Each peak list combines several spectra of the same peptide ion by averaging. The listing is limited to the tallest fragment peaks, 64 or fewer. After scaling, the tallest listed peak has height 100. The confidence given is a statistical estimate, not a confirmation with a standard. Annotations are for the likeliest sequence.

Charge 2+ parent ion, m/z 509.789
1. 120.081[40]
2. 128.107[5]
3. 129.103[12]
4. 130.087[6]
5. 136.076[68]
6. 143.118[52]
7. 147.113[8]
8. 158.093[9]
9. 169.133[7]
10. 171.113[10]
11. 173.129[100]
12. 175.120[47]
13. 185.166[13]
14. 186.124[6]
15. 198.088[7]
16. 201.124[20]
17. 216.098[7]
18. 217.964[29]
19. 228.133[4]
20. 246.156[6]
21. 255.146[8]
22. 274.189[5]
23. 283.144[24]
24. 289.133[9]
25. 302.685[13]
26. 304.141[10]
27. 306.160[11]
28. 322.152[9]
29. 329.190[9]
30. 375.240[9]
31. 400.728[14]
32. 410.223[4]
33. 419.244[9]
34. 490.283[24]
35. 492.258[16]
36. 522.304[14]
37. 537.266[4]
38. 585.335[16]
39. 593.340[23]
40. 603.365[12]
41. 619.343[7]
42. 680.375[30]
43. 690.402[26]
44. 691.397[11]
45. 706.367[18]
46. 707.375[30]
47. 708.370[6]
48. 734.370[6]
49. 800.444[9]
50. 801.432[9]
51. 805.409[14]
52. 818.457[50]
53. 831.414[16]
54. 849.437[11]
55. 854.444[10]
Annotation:
y1 175.120
y2 306.160
y3 419.244
y4 490.283
y5 603.365
y6 690.402
y7 818.457
b2 201.124
y1-NH3 158.093
y2-NH3 289.133
y7-H2O 800.444
y7-NH3 801.432
y7-H2O²⁺ 400.728
a2 173.129
y6 13C 691.397
Top candidate: TVQSIALMR (confidence 99%)
Chemical formula: C43H79N13O13S; Matched intensity: 38%; Bonds covered: 7 of 8; Order not shown by the fragments: T1-V2

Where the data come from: The analysed material came from Escherichia coli. The experiment used HCD for fragmentation.